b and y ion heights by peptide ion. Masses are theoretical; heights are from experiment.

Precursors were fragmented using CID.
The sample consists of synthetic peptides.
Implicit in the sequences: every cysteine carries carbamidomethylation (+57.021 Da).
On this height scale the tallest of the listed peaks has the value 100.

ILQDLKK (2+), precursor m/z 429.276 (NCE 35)
147.113 6 y1
227.175 62 b2
316.192 4 y5++
355.234 2 b3
356.224 27 b6++
372.734 15 y6++
388.292 2 y3
470.261 4 b4
503.319 8 y4
631.377 100 y5
711.440 4 b6
744.461 11 y6

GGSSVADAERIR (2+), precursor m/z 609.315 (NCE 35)
175.119 6 y1
202.082 2 b3
288.203 13 y2
289.114 4 b4
380.209 7 y6++
388.183 8 b5
415.728 9 y7++
444.304 55 y3
459.220 3 b6
465.262 12 y8++
508.778 17 y9++
522.259 3 b11++
552.294 18 y10++
573.347 10 y4
574.247 19 b7
580.805 18 y11++
644.384 100 y5
645.284 27 b8
759.411 11 y6
774.326 5 b9
830.448 12 y7
929.516 4 y8
930.428 19 b10
1016.548 5 y9
1043.512 26 b11

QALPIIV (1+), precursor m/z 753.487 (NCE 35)
231.170 1 y2
313.187 3 b3
410.240 3 b4
441.307 26 y4
523.324 34 b5
554.391 31 y5
636.408 100 b6

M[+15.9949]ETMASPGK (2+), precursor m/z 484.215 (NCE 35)
147.113 1 y1
204.134 4 y2
277.085 46 b2
301.187 70 y3
346.176 1 y7++
378.133 20 b3
388.219 48 y4
459.256 35 y5
509.173 7 b4
580.211 15 b5
590.297 46 y6
667.243 24 b6
691.344 100 y7
764.295 1 b7
820.387 6 y8
821.317 5 b8

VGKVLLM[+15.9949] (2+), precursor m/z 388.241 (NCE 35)
157.097 12 b2
166.053 100 y1
249.176 8 b5++
279.137 62 y2
285.192 8 b3
305.718 25 b6++
310.196 17 y5++
491.290 25 y4
497.345 54 b5
610.429 75 b6
619.385 12 y5
676.406 38 y6